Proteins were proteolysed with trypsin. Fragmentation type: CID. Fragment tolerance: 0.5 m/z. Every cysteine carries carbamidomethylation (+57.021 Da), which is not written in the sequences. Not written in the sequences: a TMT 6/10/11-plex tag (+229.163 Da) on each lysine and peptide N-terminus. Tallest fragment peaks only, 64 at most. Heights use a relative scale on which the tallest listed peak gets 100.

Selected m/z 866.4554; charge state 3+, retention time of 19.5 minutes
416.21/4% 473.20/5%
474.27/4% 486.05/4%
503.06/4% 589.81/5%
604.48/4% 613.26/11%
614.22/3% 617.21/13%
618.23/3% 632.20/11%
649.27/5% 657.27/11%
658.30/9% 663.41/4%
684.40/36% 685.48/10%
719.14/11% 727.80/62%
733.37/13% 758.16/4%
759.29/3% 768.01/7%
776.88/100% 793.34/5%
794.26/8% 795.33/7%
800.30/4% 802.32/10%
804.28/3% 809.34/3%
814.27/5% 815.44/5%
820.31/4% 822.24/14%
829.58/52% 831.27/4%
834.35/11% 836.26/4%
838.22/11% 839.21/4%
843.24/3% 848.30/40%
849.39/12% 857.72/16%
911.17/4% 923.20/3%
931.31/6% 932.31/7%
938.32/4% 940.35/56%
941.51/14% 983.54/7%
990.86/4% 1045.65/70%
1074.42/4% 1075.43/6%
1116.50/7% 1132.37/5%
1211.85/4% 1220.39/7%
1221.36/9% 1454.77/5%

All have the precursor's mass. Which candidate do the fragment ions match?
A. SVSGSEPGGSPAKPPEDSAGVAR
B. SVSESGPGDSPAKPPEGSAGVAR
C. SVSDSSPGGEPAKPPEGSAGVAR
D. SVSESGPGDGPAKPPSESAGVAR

Select B (SVSESGPGDSPAKPPEGSAGVAR). The counts of b and y ions that match are 11 for A, 20 for B, 14 for C and 14 for D.

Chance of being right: 0.99
Explained peaks:
| m/z | ion |
|---|---|
| 416.21 | b2 |
| 473.20 | y5 |
| 503.06 | b3 |
| 617.21 | y7 |
| 618.23 | y7 13C |
| 632.20 | b4 |
| 649.27 | y11^2 |
| 684.40 | y12^2 |
| 719.14 | b5 |
| 733.37 | y13^2 |
| 776.88 | y14^2 |
| 829.58 | b13^2 |
| 834.35 | y15^2 |
| 843.24 | y9 |
| 940.35 | y10 |
| 941.51 | y10 13C |
| 983.54 | y19^2 |
| 990.86 | b16^2 |
| 1045.65 | b9 |
| 1132.37 | b10 |